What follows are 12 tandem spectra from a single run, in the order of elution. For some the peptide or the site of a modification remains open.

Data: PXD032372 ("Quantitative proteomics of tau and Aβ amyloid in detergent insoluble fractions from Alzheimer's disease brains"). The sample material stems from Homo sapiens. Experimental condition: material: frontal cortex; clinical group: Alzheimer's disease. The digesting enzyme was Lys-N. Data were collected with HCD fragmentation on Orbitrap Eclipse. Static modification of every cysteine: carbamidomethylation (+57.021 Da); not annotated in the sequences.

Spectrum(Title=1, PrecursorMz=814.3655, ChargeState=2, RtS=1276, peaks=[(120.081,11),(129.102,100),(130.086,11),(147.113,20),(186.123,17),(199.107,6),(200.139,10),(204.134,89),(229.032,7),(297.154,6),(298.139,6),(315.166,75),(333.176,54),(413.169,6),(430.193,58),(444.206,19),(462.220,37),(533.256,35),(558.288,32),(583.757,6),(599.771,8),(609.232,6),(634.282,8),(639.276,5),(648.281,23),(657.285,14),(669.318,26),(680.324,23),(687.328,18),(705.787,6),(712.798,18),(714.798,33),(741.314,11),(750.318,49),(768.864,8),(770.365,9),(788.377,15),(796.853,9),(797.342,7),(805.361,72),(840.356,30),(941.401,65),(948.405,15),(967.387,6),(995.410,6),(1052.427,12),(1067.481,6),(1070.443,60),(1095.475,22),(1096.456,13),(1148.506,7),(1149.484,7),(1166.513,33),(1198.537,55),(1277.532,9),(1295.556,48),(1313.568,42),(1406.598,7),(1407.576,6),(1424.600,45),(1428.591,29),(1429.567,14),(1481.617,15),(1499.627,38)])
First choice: KADDKETCFAEEGK (0.99)
Molecular formula: C67H106N18O27S
Error: -1.9 ppm
Annotated peaks:
ion	m/z
Imm-F	120.081
y(1)-H2O	129.102
y(1)-NH3	130.086
y(1)	147.113
y(2)-H2O	186.123
b(2)	200.139
y(2)	204.134
b(3)-H2O	297.154
b(3)-NH3	298.139
b(3)	315.166
y(3)	333.176
b(4)-NH3	413.169
b(4)	430.193
y(4)-H2O	444.206
y(4)	462.220
y(5)	533.256
b(5)	558.288
b(10)^2	583.757
y(10)^2	599.771
b(11)-H2O^2	639.276
b(11)^2	648.281
y(11)^2	657.285
b(6)-H2O	669.318
y(6)	680.324
b(6)	687.328
b(12)^2	712.798
y(12)^2	714.798
b(13)^2	741.314
y(13)^2	750.318
b(7)-H2O	770.365
b(7)	788.377
p-H2O^2	805.361
y(7)	840.356
y(8)	941.401
b(8)	948.405
y(9)-H2O	1052.427
a(9)	1067.481
y(9)	1070.443
b(9)	1095.475
b(10)-H2O	1148.506
b(10)-NH3	1149.484
b(10)	1166.513
y(10)	1198.537
b(11)-H2O	1277.532
b(11)	1295.556
y(11)	1313.568
b(12)-H2O	1406.598
b(12)-NH3	1407.576
b(12)	1424.600
y(12)	1428.591
b(13)	1481.617
y(13)	1499.627

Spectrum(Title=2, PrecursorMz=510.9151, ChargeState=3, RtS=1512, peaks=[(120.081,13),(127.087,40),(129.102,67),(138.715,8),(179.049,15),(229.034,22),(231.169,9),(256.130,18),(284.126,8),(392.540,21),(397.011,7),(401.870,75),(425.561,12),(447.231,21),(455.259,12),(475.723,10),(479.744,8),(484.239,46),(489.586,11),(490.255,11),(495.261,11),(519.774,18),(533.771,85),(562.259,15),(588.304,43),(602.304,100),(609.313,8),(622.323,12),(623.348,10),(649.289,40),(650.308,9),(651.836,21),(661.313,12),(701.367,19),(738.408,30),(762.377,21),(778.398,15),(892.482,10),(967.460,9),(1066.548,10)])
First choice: KELNHM[Oxidation]LSDTGNR (0.90)
Molecular formula: C61H103N21O23S
Error: -1.4 ppm
Annotated peaks:
ion	m/z
y(4)	447.231
p-CH4SO^3	489.586
y(5)	562.259
b(5)	622.323
y(6)	649.289
y(7)	762.377

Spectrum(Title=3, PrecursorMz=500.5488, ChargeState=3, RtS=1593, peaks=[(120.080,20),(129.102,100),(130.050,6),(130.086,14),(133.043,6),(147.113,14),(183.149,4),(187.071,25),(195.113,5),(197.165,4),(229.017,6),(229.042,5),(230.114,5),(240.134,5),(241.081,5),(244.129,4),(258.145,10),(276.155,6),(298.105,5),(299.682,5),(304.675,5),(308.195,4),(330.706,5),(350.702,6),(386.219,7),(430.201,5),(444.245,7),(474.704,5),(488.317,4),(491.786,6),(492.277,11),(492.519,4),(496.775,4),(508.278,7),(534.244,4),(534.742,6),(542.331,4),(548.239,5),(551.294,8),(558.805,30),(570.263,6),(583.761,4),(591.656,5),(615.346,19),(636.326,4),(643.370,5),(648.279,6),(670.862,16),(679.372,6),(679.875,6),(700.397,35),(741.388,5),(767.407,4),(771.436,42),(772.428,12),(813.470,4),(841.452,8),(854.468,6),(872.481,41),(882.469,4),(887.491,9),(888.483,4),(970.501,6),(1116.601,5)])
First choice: unidentified

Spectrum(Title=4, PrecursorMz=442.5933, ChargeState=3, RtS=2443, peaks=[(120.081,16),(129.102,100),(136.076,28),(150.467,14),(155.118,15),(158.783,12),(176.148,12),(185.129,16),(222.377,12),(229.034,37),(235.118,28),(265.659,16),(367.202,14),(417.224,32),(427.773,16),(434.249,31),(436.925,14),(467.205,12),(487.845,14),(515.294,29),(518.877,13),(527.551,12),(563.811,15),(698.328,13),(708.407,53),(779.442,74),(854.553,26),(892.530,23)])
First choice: KAPHLAYLRTGV (0.90)
Molecular formula: C61H100N18O15
Error: -2.6 ppm
Annotated peaks:
ion	m/z
Imm-Y	136.076
internal LA	185.129
internal PH	235.118
b(5)-NH3^2	265.659
b(4)-NH3	417.224
b(4)	434.249
p-NH3^3	436.925
y(9)^2	515.294
y(10)^2	563.811
y(6)	708.407
y(7)	779.442
y(8)	892.530

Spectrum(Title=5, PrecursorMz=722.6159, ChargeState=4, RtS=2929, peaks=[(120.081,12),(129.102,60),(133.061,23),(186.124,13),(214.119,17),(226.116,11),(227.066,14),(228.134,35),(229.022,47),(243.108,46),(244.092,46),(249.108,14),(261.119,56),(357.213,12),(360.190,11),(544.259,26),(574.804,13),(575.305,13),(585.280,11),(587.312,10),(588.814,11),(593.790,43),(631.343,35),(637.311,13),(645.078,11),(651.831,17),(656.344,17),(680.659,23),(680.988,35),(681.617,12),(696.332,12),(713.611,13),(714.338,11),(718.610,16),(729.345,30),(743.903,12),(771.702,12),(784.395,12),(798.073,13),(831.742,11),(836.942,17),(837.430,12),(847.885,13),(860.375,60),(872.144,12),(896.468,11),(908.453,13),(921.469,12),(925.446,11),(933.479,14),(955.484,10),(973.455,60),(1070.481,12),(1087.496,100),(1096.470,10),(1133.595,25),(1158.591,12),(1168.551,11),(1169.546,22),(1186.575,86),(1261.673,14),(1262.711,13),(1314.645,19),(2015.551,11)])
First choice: KSLDSFRSQVLPQEGPVKESHSTTTE (0.60) / another sequence or form (0.40)
Annotated peaks:
ion	m/z
Imm-F	120.081
y(2)	249.108
b(10)^2	574.804
b(10)^2+i	575.305
b(11)^2	631.343
b(13)^2	743.903
b(15)^2	836.942
b(8)	921.469
b(11)	1261.673

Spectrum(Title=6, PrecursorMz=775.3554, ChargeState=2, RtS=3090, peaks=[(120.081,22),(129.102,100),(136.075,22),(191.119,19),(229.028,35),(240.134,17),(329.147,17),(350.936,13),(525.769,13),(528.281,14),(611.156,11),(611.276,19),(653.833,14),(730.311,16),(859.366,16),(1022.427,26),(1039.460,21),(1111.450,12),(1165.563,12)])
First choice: KEVEEDEYKAFY (0.90)
Molecular formula: C71H100N14O25
Error: -1.4 ppm
Annotated peaks:
ion	m/z
Imm-F	120.081
Imm-Y	136.075
b(2)-H2O	240.134
y(2)	329.147
y(4)	528.281
b(10)^2	611.276
b(6)	730.311
b(7)	859.366
b(8)	1022.427

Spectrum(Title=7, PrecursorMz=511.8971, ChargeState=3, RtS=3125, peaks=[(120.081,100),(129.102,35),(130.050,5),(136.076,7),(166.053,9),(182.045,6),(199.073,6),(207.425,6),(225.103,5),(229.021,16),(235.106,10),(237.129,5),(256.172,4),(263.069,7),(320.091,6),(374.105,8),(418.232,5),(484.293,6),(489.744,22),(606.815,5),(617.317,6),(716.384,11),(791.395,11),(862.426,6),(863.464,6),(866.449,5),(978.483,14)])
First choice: KRMAGTAFDFENM[Oxidation] (0.90)
Molecular formula: C65H100N18O21S2
Error: -3.7 ppm
Annotated peaks:
ion	m/z
Imm-F	120.081
y(1)	166.053
y(2)-NH3	263.069
b(9)^2	489.744
b(7)	716.384
b(8)	863.464
b(9)	978.483

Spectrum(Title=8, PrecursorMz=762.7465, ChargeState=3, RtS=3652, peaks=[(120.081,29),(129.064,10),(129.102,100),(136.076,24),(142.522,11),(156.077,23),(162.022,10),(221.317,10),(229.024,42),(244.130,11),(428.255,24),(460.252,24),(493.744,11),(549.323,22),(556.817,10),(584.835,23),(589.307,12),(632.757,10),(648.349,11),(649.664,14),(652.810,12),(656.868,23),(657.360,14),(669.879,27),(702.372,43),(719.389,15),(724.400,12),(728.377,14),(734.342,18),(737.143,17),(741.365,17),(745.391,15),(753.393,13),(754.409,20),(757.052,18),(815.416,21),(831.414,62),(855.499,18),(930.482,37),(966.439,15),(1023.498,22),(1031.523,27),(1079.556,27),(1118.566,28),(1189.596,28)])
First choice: KIERTVQIEASTVEIEERGV (0.90)
Molecular formula: C97H168N28O35
Error: -2.2 ppm
Annotated peaks:
ion	m/z
b(7)^2	428.255
y(4)	460.252
b(9)^2	549.323
b(10)^2	584.835
b(12)-H2O^2	669.879
y(6)	702.372
b(13)-H2O^2	719.389
y(7)	831.414
b(7)	855.499
y(8)	930.482
y(9)	1031.523
y(19)^2	1079.556
y(10)	1118.566
y(11)	1189.596

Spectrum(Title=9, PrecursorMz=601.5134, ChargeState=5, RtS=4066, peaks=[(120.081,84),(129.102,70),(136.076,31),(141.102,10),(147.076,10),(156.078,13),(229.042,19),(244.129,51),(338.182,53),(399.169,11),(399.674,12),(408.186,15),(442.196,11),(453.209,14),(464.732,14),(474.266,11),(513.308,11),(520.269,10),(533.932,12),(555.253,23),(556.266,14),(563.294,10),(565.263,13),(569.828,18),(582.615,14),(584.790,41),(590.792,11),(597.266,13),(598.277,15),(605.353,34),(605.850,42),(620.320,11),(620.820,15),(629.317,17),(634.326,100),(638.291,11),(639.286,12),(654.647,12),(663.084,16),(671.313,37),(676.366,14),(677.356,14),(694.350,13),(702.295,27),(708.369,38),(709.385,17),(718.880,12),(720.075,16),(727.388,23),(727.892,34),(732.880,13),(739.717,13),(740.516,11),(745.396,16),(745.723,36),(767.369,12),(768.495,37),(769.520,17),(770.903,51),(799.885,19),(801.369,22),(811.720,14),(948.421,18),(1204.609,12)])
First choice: KAASAGVPYHGEVPVSLARAQGSVAFDYR (0.90)
Molecular formula: C134H207N39O40
Error: -1.9 ppm
Annotated peaks:
ion	m/z
Imm-F	120.081
Imm-Y	136.076
internal GSV	244.129
y(2)	338.182
y(3)	453.209
b(11)^2	520.269
b(12)^2	584.790
b(13)^2	634.326
y(5)	671.313
y(13)^2	727.388
y(13)^2+i	727.892
b(23)^3	745.396
y(14)^2	770.903

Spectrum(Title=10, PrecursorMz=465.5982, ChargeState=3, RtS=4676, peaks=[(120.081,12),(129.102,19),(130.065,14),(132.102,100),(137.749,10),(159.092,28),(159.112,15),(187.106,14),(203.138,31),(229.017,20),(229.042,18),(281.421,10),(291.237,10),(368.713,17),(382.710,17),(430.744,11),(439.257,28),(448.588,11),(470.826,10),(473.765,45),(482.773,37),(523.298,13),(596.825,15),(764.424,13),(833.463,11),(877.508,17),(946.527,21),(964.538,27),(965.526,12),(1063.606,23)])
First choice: KAHQLWLSVEAL (0.99)
Molecular formula: C65H103N17O17
Error: +0.7 ppm
Annotated peaks:
ion	m/z
y(1)	132.102
Imm-W	159.092
internal SV-CO	159.112
internal SV	187.106
y(2)	203.138
b(6)^2	382.710
b(7)-NH3^2	430.744
b(7)^2	439.257
b(8)-H2O^2	473.765
b(8)^2	482.773
b(9)-H2O^2	523.298
b(10)^2	596.825
b(6)	764.424
b(7)	877.508
b(8)-H2O	946.527
b(8)	964.538
b(9)	1063.606

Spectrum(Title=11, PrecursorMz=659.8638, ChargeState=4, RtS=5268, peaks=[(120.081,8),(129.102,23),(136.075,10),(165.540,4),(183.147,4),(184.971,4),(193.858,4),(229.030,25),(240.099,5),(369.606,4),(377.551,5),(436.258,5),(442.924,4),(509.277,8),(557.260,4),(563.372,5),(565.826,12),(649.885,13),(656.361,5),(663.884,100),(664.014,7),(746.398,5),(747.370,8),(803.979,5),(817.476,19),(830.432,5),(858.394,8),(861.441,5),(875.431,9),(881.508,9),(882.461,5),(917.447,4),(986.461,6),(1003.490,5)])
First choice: KAHQDALPRLPVPPLQQSLDHYL (0.90)
Molecular formula: C120H190N34O33
Error: +1.0 ppm
Annotated peaks:
ion	m/z
Imm-Y	136.075
b(10)^3	377.551
internal PPLQ	436.258
b(12)^3	442.924
b(9)^2	509.277
b(10)^2	565.826
b(12)^2	663.884
b(7)-H2O	746.398
y(6)	747.370
b(15)^2	817.476
y(7)-NH3	858.394
b(8)	861.441
y(7)	875.431
b(16)^2	881.508
y(8)-NH3	986.461
y(8)	1003.490

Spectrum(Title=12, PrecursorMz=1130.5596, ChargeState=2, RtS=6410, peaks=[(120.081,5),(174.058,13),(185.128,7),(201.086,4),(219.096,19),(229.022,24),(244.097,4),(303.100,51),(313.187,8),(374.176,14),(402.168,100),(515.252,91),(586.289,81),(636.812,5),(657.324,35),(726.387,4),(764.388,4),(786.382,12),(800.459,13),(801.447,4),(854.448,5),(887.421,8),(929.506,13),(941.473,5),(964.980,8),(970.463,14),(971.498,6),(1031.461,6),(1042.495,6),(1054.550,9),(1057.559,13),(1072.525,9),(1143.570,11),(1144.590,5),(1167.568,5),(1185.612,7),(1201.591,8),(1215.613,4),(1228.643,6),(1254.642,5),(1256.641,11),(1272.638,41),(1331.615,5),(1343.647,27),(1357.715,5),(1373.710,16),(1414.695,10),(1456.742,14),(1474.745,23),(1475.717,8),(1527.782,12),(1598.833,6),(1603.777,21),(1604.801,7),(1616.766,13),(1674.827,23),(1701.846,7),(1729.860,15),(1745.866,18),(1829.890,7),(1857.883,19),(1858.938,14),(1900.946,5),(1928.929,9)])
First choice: [Acetyl]-MEVLAAETTSQQERLQAIAE (0.99)
Molecular formula: C94H158N26O36S
Error: -0.3 ppm
Annotated peaks:
ion	m/z
b(1)	174.058
internal LA	185.128
y(2)-H2O	201.086
y(2)	219.096
b(2)	303.100
internal LQA	313.187
a(3)	374.176
b(3)	402.168
b(4)	515.252
b(5)	586.289
b(6)	657.324
b(7)	786.382
y(7)	800.459
b(8)	887.421
y(8)	929.506
b(17)^2	964.980
b(9)-H2O	970.463
y(9)	1057.559
y(10)	1185.612
y(11)-H2O	1254.642
y(11)	1272.638
b(12)	1331.615
y(12)	1373.710
y(13)-H2O	1456.742
y(13)	1474.745
y(14)	1603.777
b(14)	1616.766
y(15)	1674.827
a(15)	1701.846
b(15)	1729.860
y(16)	1745.866
a(16)	1829.890
b(16)	1857.883
y(17)	1858.938
a(17)	1900.946
b(17)	1928.929